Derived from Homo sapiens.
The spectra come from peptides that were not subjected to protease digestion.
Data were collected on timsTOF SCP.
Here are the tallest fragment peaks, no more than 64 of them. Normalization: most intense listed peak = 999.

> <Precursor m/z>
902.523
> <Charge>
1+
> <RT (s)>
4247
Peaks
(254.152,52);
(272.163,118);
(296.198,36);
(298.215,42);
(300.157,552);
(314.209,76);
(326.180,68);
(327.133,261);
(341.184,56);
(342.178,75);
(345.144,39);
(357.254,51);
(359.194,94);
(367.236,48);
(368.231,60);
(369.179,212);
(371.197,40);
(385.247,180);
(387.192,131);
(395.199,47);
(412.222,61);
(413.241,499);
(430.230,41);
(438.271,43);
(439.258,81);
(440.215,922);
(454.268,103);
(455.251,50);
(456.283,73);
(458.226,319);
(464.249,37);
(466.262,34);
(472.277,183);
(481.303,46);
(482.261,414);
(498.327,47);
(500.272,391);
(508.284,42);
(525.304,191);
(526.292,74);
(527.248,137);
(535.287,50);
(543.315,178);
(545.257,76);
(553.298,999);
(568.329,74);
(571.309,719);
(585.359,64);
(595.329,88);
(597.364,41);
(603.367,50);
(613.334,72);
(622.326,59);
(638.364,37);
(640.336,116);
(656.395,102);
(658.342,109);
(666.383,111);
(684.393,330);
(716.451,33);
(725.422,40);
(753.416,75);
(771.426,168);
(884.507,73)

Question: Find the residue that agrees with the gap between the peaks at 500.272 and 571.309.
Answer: Peak-to-peak difference 71.037; matches alanine (A), residue mass 71.037.

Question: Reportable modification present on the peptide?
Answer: No modifications to list.

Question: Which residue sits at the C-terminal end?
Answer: L/I, that is, leucine or isoleucine.

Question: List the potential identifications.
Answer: DALLSALSI
Estimated confidence: near certain
Lower-ranked matches: none in contention

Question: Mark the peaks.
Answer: {"272.163": "a3", "298.215": "internal-ALL", "300.157": "b3", "314.209": "y3-H2O", "359.194": "internal-SALS", "385.247": "y4-H2O", "413.241": "b4", "472.277": "y5-H2O", "482.261": "b5-H2O", "500.272": "b5", "543.315": "a6", "553.298": "b6-H2O", "571.309": "b6", "585.359": "y6-H2O", "603.367": "y6", "656.395": "a7", "666.383": "b7-H2O", "684.393": "b7", "716.451": "y7", "753.416": "b8-H2O", "771.426": "b8", "884.507": "prec-H2O"}

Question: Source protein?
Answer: Spectrin beta chain, non-erythrocytic 1 (SPTBN1, Q01082), residues 949 to 957.

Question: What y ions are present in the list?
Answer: y6 and y7.